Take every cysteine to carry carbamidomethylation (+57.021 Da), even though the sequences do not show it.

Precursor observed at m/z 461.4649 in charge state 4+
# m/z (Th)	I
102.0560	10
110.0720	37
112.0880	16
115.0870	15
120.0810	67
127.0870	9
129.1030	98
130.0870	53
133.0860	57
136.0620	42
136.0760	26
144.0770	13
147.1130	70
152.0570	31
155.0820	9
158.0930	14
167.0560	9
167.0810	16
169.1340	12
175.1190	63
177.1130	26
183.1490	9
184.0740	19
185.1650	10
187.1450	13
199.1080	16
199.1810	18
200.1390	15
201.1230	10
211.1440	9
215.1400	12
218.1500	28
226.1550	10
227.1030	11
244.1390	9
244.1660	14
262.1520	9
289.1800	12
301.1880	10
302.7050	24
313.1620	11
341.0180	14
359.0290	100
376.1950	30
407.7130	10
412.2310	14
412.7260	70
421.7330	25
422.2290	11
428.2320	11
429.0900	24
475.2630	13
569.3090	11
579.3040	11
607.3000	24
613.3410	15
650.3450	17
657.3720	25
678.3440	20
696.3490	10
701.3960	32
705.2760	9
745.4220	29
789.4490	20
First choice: VPEAEKDHS(+79.97)PPTVNSR
How sure: fair, 80%
Other contenders: VPEAEKDHSPPT(+79.97)VNSR (speculative, 10%)
Localization is not certain.
Explained peaks under the best match: 102.0560 = imm(E) | 110.0720 = imm(H) | 112.0880 = imm(R-NH3) | 158.0930 = y1-NH3 | 169.1340 = a2 | 175.1190 = y1 | 244.1390 = y2-H2O | 262.1520 = y2 | 376.1950 = y3 | 475.2630 = y4

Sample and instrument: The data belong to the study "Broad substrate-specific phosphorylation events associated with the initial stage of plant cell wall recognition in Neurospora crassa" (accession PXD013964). The specimen is from Neurospora crassa. Experimental condition: strain: FGSC 2489; genotype: wild type; medium: Vogel's salts, pre-grown on 2% sucrose; treatment: glucomannodextrins; dose: 2 mM; time: 2 minute; extract: IMAC phosphopeptide enrichment. Enzyme used for proteolysis: trypsin. Source instrument: Q Exactive.